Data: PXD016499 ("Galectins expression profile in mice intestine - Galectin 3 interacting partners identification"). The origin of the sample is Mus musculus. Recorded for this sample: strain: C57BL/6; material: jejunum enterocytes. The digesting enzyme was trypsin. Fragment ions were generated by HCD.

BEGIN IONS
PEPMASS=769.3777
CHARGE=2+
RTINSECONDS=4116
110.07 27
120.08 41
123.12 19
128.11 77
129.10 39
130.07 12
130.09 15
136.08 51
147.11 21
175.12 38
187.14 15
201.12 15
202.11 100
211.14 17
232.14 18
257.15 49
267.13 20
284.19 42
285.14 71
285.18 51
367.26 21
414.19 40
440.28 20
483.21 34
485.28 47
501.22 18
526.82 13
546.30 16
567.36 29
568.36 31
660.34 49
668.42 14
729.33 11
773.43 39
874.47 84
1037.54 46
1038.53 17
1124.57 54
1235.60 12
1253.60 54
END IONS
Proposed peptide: [Acetyl]-IEESYTLNSNLGR
Conf.: 80%
Alternative assignments: another sequence or form 20%
Ion assignments: 175.12 y1, 232.14 y2, 546.30 y5, 660.34 y6, 773.43 y7, 874.47 y8, 1037.54 y9, 1124.57 y10, 1253.60 y11, 285.14 b2, 414.19 b3, 501.22 b4, 1235.60 y11-H2O, 267.13 b2-H2O, 483.21 b4-H2O, 128.11 a1, 257.15 a2, 136.08 Imm-Y